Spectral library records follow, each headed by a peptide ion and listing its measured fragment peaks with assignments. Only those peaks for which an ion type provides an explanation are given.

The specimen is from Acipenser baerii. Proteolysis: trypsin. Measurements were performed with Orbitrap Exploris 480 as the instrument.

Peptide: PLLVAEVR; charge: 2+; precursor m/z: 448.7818
175.12  158 [y1]
183.15  621 [a2]
211.14  345 [b2]
257.16  192 [y2-NH3]
274.19  266 [y2]
324.23  161 [b3]
474.27  225 [y4]
573.34  302 [y5]
686.42  1000 [y6]
799.51  292 [y7]
Chance of being right: 99%

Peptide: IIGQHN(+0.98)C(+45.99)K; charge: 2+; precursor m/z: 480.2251
101.07  79 [immonium Q]
110.07  145 [immonium H]
147.11  93 [y1]
199.18  776 [a2]
227.18  124 [b2]
253.09  158 [internal HN(+0.98)]
296.11  171 [y2]
323.15  104 [internal GQH]
411.14  81 [y3]
438.17  194 [internal GQHN(+0.98)]
548.20  254 [y4]
733.28  1000 [y6]
846.36  369 [y7]
Chance of being right: 99%